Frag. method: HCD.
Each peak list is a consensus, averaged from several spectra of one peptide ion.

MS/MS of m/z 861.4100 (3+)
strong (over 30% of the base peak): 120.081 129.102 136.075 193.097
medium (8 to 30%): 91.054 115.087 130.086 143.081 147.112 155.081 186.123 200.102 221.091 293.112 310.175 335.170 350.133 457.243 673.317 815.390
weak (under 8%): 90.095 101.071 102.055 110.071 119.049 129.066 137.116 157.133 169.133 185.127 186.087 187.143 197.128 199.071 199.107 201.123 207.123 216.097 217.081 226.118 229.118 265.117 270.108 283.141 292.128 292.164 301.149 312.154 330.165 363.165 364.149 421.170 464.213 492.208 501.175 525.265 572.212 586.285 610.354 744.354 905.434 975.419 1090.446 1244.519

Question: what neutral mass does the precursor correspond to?
2581.208 Da, found by subtracting 1.00728 from the m/z and multiplying the difference by 3.

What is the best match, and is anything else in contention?
  AAGYELGKDITLA(+42.05)M(+15.99)DC(+57.02)AASEFYK	99%

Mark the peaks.
147.112 y1 +K, 310.175 y2 +Y, 457.243 y3 +F, 586.285 y4 +E, 673.317 y5 +S, 744.354 y6 +A, 815.390 y7 +A, 975.419 y8 +C(+57.02), 1090.446 y9 +D, 143.081 b2 +AA, 200.102 b3 +G, 363.165 b4 +Y, 492.208 b5 +E, 905.434 b9, 129.102 y1-18, 130.086 y1-17, 292.164 y2-18, 115.087 a2, 335.170 a4, 464.213 a5, 101.071 int. AG-28, 129.066 int. AG, 186.123 int. GK, 193.097 int. GY-28, 199.071 int. SE-18, 201.123 int. DI-28, 217.081 int. SE, 221.091 int. GY, 229.118 int. DI, 265.117 int. YE-28, 292.128 int. AGY, 293.112 int. YE, 301.149 int. GKD, 312.154 int. DIT-18, 330.165 int. DIT, 350.133 int. GYE, 364.149 int. SEF, 421.170 int. AGYE, 102.055 imm(E), 120.081 imm(F), 136.075 imm(Y)

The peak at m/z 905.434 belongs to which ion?
m/z 905.434 is b9: the first 9 residues (AAGYELGKD), charge 1+.